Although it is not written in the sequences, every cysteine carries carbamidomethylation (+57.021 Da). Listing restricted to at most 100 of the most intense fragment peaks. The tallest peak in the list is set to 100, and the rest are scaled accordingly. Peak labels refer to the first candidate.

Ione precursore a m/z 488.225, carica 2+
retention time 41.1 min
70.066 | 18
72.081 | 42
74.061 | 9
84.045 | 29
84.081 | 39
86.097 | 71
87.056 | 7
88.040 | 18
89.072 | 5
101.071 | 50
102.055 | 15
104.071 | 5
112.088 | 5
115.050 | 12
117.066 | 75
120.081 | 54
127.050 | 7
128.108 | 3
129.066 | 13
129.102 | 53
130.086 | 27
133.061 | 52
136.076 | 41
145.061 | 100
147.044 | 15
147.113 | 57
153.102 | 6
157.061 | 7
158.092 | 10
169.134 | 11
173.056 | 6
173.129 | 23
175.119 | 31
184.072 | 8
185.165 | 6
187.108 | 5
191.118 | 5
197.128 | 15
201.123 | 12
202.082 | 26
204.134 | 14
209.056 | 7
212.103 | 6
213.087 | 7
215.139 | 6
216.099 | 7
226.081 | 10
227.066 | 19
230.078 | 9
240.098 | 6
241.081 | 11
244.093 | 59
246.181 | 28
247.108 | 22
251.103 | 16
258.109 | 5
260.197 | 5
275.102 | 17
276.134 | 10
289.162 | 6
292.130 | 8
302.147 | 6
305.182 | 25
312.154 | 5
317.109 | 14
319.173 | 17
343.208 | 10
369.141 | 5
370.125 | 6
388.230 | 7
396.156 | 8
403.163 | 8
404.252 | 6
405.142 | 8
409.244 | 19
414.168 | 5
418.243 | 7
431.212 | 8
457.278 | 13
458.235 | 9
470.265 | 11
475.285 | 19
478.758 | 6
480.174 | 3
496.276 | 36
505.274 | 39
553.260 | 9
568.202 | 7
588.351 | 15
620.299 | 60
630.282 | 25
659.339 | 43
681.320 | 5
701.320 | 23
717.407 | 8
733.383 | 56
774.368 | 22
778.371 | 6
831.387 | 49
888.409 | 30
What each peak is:
72.08: imm. V
84.08: imm. K-NH3
88.04: imm. D
117.07: a2+
127.05: b2-H2O+
129.10: y1-H2O+
130.09: y1-NH3+
136.08: imm. Y
145.06: b2+
147.11: y1+
184.07: b3-H2O+
202.08: b3+
230.08: internal GGD
246.18: y2+
317.11: b4+
396.16: internal YSY-H2O
409.24: y3+
414.17: internal YSY
480.17: b5+
496.28: y4+
659.34: y5+
774.37: y6+
831.39: y7+
888.41: y8+
Hits:
#1 SGGDYSYVK [0.99]
Backbone bonds with an ion: 8 of 8
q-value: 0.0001
Measured neutral mass: 974.435 Da

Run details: Sample organism: Mus musculus. The digest was prepared with trypsin. Recorded on Q Exactive Plus.